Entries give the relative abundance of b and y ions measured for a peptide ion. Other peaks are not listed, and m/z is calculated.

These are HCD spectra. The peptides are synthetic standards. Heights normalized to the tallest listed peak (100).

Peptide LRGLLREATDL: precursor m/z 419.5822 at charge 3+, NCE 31
132.10	24	y1
247.13	5	y2
270.19	3	b2
355.25	7	b6(2+)
419.77	11	b7(2+)
440.30	3	b4
455.29	10	b8(2+)
505.81	9	b9(2+)
553.38	3	b5
563.32	100	b10(2+)

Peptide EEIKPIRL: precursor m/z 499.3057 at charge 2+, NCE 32
132.10	2	y1
249.67	2	y4(2+)
259.09	28	b2
288.20	3	y2
313.72	8	y5(2+)
370.26	8	y6(2+)
372.18	2	b3
433.76	22	b7(2+)
498.34	100	y4
626.43	37	y5
739.52	22	y6

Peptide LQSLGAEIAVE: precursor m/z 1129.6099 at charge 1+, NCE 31
242.15	97	b2
329.18	100	b3
499.29	21	b5
570.32	36	b6
699.37	73	b7
812.45	37	b8
883.49	36	b9

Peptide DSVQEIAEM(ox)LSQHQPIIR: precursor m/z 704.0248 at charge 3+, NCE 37
175.12	32	y1
203.07	24	b2
288.20	12	y2
302.13	7	b3
382.23	5	y6(2+)
401.29	3	y3
430.19	4	b4
446.26	2	y7(2+)
489.78	7	y8(2+)
498.34	100	y4
546.32	8	y9(2+)
559.24	8	b5
619.84	11	y10(2+)
626.40	40	y5
684.36	7	y11(2+)
719.88	16	y12(2+)
763.46	50	y6
776.42	8	y13(2+)
840.94	4	y14(2+)
891.52	23	y7
904.97	2	y15(2+)
978.55	51	y8
1091.63	22	y9
1438.75	2	y12

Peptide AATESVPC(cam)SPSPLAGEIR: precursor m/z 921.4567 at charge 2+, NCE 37
143.08	3	b2
175.12	6	y1
244.13	5	b3
288.20	8	y2
373.17	2	b4
460.20	2	b5
474.27	4	y4
545.30	4	y5
642.32	2	y12(2+)
755.44	8	y7
842.47	2	y8
939.53	21	y9
1026.56	11	y10
1186.59	7	y11
1283.64	100	y12
1382.71	3	y13
1469.74	3	y14

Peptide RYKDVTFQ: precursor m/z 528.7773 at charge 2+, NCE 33
147.08	100	y1
282.15	2	b4(2+)
294.14	54	y2
320.17	3	b2
331.68	5	b5(2+)
382.21	7	b6(2+)
395.19	4	y3
448.27	8	b3
455.74	14	b7(2+)
563.29	60	b4
662.36	28	b5
763.41	44	b6
910.48	48	b7

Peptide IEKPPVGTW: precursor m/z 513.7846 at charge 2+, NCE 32
205.10	41	y1
243.13	30	b2
306.14	13	y2
363.17	2	y3
371.23	1	b3
411.74	2	b8(2+)
468.28	1	b4
559.29	9	y5
565.33	1	b5
656.34	78	y6
664.40	9	b6
721.42	10	b7
784.44	100	y7
822.47	24	b8
913.48	71	y8

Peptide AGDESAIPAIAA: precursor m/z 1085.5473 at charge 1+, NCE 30
161.09	4	y2
244.09	10	b3
274.18	14	y3
373.14	18	b4
442.27	100	y5
460.17	16	b5
531.20	69	b6
555.35	8	y6
644.29	22	b7
741.34	7	b8
812.38	15	b9
925.46	4	b10

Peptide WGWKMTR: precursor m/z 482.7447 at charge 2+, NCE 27
175.12	16	y1
244.11	27	b2
268.15	5	y4(2+)
276.17	11	y2
361.19	43	y5(2+)
389.71	65	y6(2+)
407.21	62	y3
430.19	13	b3
535.30	71	y4
689.32	3	b5
721.38	49	y5
778.40	100	y6